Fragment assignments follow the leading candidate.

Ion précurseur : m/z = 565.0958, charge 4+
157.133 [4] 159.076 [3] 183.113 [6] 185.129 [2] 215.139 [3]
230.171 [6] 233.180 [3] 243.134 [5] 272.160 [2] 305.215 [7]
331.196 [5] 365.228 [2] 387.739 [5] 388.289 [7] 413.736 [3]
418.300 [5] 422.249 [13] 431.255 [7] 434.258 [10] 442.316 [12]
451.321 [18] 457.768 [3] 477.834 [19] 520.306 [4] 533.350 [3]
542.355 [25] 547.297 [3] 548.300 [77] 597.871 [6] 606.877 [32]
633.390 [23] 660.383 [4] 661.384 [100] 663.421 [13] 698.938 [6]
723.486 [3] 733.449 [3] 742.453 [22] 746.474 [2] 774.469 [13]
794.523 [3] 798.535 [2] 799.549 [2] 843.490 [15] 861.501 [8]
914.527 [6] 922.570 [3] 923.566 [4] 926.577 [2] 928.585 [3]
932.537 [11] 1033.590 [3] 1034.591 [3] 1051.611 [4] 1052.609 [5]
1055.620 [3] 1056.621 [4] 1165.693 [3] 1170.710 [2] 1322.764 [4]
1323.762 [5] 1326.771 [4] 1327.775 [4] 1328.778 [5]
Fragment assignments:
ion	m/z
internal-AL-CO	157.133
internal-SA	159.076
internal-AL	185.129
internal-LE-CO	215.139
internal-LE	243.134
internal-ISA	272.160
intact tag	305.215
b1	434.258
y2++	442.316
y1	451.321
y3++	477.834
a2	520.306
y4-H2O++	533.350
y4++	542.355
b2	548.300
y5-H2O++	597.871
y5++	606.877
a3	633.390
b3	661.384
y6++	663.421
y7++	698.938
y8-H2O++	733.449
y8++	742.453
a4	746.474
b4	774.469
b5-H2O	843.490
b5	861.501
b6-H2O	914.527
b6	932.537
Peptide: (tmtpro)-ENLISALEEAK(tmtpro)K(tmtpro)
Certainty: 0.99
Close rivals: n/a
Modified residues: a TMTpro tag on the N-terminus, a TMTpro tag on K11 and a TMTpro tag on K12
Monoisotopic mass: 2256.3511 Da
Bond coverage: 11 of 11
Species: Homo sapiens
Measured neutral mass: 2256.354 Da

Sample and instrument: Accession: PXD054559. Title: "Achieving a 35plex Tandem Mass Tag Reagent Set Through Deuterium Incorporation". Organism(s): Homo sapiens. Sample conditions: material: cells. Digestion enzyme: trypsin. Fragmentation technique: HCD.